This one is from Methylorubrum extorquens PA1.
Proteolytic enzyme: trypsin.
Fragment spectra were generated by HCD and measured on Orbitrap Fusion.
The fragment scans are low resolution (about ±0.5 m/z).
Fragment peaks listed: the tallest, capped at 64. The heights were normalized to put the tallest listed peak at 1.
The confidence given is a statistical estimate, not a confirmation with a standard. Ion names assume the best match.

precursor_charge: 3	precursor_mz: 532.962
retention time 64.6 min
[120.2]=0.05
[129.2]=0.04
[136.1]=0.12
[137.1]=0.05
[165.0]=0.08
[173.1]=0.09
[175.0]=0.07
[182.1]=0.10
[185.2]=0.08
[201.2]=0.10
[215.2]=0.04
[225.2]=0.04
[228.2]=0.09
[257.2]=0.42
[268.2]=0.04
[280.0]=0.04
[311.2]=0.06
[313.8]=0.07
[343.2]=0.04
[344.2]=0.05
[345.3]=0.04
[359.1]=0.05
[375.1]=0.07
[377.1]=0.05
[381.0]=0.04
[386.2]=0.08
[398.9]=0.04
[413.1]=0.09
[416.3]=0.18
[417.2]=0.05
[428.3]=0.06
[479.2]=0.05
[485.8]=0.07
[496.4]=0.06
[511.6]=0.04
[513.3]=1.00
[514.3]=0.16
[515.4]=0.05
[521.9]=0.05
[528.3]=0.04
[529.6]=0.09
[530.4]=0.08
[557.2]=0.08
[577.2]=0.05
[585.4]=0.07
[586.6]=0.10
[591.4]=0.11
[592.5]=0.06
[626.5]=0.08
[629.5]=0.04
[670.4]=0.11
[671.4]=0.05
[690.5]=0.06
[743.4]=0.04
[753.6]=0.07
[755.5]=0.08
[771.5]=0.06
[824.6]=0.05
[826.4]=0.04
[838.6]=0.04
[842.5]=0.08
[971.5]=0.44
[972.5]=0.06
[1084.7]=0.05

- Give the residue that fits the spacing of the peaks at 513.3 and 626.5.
  Gap of 113.2 observed, consistent with residue mass 113.1 for leucine or isoleucine (L/I).

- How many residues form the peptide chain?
  15 residues in total.

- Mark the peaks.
  y4 416.3, y5 513.3, y5^2 257.2, y6 626.5, y6^2 313.8, y7 755.5, y11^2 585.4, b2 173.1, b3^2 165.0, b4 428.3, b5 557.2, b6 670.4, b7 771.5, b7^2 386.2, b8 842.5, b9 971.5, b10 1084.7, b11^2 591.4, y2-H2O 228.2, y5-NH3 496.4, b3-H2O 311.2, y4+i 417.2, y5+i 514.3, b6+i 671.4, b9+i 972.5

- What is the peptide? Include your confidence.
  DGRVEITAELPGLAR (prob. 99%)

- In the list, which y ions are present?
  y4, y5, y6, y7 and y11.

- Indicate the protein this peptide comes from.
  Hsp20/alpha crystallin family protein (KEC54_19230, A0A1P8QR97), residues 59 to 73 (shared; other genes: 1).

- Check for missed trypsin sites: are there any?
  1: after R3.

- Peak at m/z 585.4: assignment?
  The ion observed at m/z 585.4 is y11^2. It represents the last 11 residues (EITAELPGLAR), charge 2+.